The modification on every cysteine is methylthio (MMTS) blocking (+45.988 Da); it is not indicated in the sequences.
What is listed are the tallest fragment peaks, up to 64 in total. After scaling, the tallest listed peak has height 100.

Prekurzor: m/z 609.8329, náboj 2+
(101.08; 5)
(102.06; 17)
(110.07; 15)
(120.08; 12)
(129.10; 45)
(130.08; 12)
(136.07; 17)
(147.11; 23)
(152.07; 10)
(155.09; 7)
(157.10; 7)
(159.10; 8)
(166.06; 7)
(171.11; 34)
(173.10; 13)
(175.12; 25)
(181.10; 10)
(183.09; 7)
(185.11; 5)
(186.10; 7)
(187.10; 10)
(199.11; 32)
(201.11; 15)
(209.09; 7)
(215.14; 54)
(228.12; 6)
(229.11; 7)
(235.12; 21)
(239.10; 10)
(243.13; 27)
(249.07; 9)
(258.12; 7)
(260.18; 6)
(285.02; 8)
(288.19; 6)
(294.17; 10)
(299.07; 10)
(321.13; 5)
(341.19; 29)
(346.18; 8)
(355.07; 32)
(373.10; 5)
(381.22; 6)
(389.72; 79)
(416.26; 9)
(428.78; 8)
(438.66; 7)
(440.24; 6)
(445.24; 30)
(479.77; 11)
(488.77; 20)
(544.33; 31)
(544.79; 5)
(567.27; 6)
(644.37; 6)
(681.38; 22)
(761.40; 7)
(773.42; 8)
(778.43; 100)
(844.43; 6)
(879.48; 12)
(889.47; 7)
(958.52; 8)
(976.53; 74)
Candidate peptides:
1. LEPTPHQQLR	0.99
PTMs: none | Monoisotopic mass: 1217.6517 Da | Intensity explained: 60% | Bonds covered: 7 of 9 | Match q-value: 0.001 | Stretches of unproven order: L1-E2, Q8-L9
Identified fragments:
102.06	imm(E)
110.07	imm(H)
171.11	internal PT-CO
175.12	y1
181.10	internal PT-H2O
199.11	internal PT
215.14	a2
235.12	internal PH
243.13	b2
341.19	y5^2+
389.72	y6^2+
416.26	y3
440.24	y7^2+
479.77	y8-H2O^2+
488.77	y8^2+
544.33	y4
681.38	y5
761.40	y6-NH3
778.43	y6
879.48	y7
958.52	y8-H2O
976.53	y8

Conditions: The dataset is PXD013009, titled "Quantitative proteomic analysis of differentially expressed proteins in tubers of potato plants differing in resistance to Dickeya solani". Source species: Solanum tuberosum. Sample details: material: tuber tissue. Proteolysis: trypsin. The mass spectrometer was Q Exactive.